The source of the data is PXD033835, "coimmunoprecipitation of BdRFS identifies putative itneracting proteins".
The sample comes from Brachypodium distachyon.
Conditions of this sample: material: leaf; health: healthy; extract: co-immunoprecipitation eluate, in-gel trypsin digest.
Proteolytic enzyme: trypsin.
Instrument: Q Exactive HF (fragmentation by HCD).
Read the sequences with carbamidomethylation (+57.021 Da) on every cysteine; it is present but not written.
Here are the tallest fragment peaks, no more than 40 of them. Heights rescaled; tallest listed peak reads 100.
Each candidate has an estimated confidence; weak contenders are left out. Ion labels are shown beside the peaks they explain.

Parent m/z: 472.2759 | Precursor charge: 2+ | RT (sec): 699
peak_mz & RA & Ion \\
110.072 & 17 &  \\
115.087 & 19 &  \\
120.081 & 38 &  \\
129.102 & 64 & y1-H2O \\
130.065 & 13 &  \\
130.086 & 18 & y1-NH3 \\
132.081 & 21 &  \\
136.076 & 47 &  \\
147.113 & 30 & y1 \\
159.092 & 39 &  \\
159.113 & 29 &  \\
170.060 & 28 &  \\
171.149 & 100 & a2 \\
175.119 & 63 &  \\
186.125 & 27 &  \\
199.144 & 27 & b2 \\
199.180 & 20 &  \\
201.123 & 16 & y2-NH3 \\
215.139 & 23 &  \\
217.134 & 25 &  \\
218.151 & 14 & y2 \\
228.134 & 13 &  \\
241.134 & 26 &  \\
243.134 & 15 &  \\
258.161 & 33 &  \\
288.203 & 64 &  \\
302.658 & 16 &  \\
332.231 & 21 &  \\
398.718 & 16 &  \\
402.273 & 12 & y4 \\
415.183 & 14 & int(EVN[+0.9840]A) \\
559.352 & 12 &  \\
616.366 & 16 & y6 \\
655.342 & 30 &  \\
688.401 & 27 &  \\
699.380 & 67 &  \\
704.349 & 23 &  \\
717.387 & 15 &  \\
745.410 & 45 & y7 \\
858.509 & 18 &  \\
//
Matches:
1. VVEVN[+0.9840]ALAK: 98%
Molecular formula: C42H74N10O14; Theoretical neutral mass: 942.5386 Da; Share of listed intensity explained: 31%; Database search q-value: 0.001; Protein: 5-methyltetrahydropteroyltriglutamate--homocysteine S-methyltransferase (LOC100837608, I1IG93); Protein's organism: Brachypodium distachyon; Observed mass: 942.537 Da